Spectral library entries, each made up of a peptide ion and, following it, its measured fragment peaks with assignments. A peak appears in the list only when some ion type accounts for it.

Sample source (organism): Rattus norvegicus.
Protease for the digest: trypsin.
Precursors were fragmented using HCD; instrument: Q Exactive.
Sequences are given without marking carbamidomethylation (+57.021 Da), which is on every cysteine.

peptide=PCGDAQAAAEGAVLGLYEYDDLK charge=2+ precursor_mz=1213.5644
BEGIN PEAKS
147.112 [23] "y1"
185.165 [11] "internal VL-28"
213.160 [11] "internal VL"
228.135 [11] "internal GAV"
230.096 [24] "a2"
258.090 [54] "b2"
260.197 [60] "y2"
271.141 [11] "internal AQA"
315.113 [17] "b3"
333.085 [19] "internal CGD"
375.223 [25] "y3"
430.140 [91] "b4"
463.220 [14] "internal GLYE"
490.253 [28] "y4"
501.174 [52] "b5"
611.220 [16] "b6-18"
629.233 [55] "b6"
653.316 [36] "y5"
672.279 [23] "a7"
700.276 [54] "b7"
743.315 [16] "a8"
754.278 [15] "b8-17"
771.310 [45] "b8"
782.353 [43] "y6"
842.344 [38] "b9"
945.417 [70] "y7"
971.392 [39] "b10"
1058.505 [25] "y8"
1099.441 [27] "b12"
1115.523 [100] "y9"
1198.504 [20] "b13"
1205.054 [19] "precursor-17^2+"
1228.593 [66] "y10"
1311.595 [30] "b14"
1327.673 [30] "y11"
1328.678 [31] "y11 iso1"
1455.731 [70] "y13"
1584.759 [47] "y14"
1655.811 [67] "y15"
1726.838 [46] "y16"
1797.877 [53] "y17"
END PEAKS
Confidence: confident, 99%

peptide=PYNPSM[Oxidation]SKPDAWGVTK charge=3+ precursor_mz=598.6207
BEGIN PEAKS
147.113 [32] "y1"
157.098 [4] "internal GV"
159.093 [7] "immonium W"
185.093 [7] "internal PS"
198.124 [4] "internal SK-18"
201.124 [5] "internal VT"
212.104 [6] "internal NP"
213.087 [7] "internal PD"
216.136 [10] "internal SK"
230.151 [6] "y2-18"
233.128 [100] "a2"
248.162 [27] "y2"
261.123 [38] "b2"
278.115 [10] "internal YN"
332.130 [4] "internal PSM[Oxidation]"
375.165 [26] "b3"
404.254 [14] "y4"
437.233 [4] "y8^2+"
544.787 [3] "y10^2+"
547.260 [8] "internal PSM[Oxidation]SK"
626.298 [5] "internal PDAWGV"
661.369 [16] "y6"
678.354 [11] "y13-64^2+"
710.355 [18] "y13^2+"
767.382 [9] "y14^2+"
873.445 [58] "y8"
1088.584 [7] "y10"
END PEAKS
Confidence: probable, 95%
Alternative assignments: PYNP[Oxidation]SMSKPDAWGVTK, unlikely, 5%

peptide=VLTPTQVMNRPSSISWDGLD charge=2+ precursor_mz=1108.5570
BEGIN PEAKS
159.091 [24] "immonium W"
185.165 [55] "a2"
213.160 [100] "b2"
286.139 [25] "y3-18"
309.155 [18] "internal PTQ-18"
314.207 [37] "b3"
327.166 [36] "internal PTQ"
359.134 [11] "internal WDG"
389.142 [14] "internal SWD"
426.232 [21] "internal PTQV"
605.252 [21] "y5"
692.292 [12] "y6"
1076.483 [19] "y10"
1140.614 [27] "b10"
1232.577 [21] "y11"
1346.621 [31] "y12"
1477.694 [59] "y13"
1496.813 [18] "a14"
1524.803 [43] "b14"
1576.722 [34] "y14"
1611.851 [14] "b15"
1704.771 [18] "y15"
1902.909 [64] "y17"
2003.901 [11] "y18"
END PEAKS
Confidence: confident, 99%